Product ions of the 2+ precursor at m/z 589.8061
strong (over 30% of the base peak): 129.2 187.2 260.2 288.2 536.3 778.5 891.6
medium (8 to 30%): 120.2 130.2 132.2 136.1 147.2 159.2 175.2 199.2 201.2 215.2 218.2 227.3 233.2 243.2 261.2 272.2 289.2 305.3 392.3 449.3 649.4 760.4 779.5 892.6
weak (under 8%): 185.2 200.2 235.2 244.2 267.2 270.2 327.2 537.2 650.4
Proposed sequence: TWIEISGSSAK 0.99
Modified residues: none; Elemental formula: C52H83N13O18; Theoretical neutral mass: 1177.5979 Da; Precursor mass error: -0.2 ppm; From protein: Protein transport protein Sec61 subunit alpha (LOC725571, A0A7M7GU49); Protein positions: 378-388; Observed mass: 1177.598 Da; Order not fixed by the main ion series: T1-W2
Peak identities: 129.2 [y(1)-H2O] | 147.2 [y(1)] | 159.2 [imm(W)] | 201.2 [y(2)-NH3] | 218.2 [y(2)] | 260.2 [a(2)] | 270.2 [b(2)-H2O] | 288.2 [b(2)] | 305.3 [y(3)] | 392.3 [y(4)] | 449.3 [y(5)] | 536.3 [y(6)] | 537.2 [y(6) M+1] | 649.4 [y(7)] | 650.4 [y(7) M+1] | 760.4 [y(8)-H2O] | 778.5 [y(8)] | 779.5 [y(8) M+1] | 891.6 [y(9)] | 892.6 [y(9) M+1]

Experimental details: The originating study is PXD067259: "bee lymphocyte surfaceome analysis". Sampled organism(s): Apis mellifera. Sample details: material: hemocytes; extract: cell-surface tryptic shaving peptides. Digested with trypsin. Data were collected with HCD fragmentation on Orbitrap Exploris 240. Expect fragment mass errors of up to 0.5 m/z.